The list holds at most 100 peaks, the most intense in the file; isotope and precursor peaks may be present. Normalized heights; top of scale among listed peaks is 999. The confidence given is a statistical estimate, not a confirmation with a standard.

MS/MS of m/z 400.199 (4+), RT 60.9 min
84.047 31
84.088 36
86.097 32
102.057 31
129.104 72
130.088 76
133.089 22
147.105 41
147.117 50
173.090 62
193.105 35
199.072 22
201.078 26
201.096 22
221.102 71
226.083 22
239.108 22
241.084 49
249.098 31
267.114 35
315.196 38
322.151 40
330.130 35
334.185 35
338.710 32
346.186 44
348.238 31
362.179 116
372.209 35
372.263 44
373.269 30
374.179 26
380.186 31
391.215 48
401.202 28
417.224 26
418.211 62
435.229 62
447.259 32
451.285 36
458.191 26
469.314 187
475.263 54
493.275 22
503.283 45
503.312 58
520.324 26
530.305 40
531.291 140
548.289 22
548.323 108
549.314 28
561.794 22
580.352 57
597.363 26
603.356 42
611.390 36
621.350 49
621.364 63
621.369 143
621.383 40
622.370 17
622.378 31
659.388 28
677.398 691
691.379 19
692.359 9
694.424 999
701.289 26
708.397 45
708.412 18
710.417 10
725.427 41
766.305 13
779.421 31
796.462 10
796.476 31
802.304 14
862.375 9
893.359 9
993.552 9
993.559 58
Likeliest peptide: AEEQENTAQQPPKK
Probability: 0.90
Formula: C66H108N20O26
Theoretical neutral mass: 1596.7744 Da
Protein match: Flagellar protein FliL (fliL, A0AB37V1A8)
Order not shown by the fragments: A1-E3, E5-N6, P12-K14
Assigned peaks: 129.104 (y1-H2O+) | 130.088 (y1-NH3+) | 173.090 (a2+) | 330.130 (b3+) | 372.263 (y3+) | 458.191 (b4+) | 469.314 (y4+) | 561.794 (y10-H2O++) | 580.352 (y5-NH3+) | 597.363 (y5+) | 701.289 (b6+) | 708.397 (y6-NH3+) | 725.427 (y6+) | 796.462 (y7+) | 993.559 (y9-H2O+)

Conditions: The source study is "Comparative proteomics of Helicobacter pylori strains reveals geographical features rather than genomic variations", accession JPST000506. Sample details: organism: Helicobacter pylori. Proteins were cut into peptides with trypsin.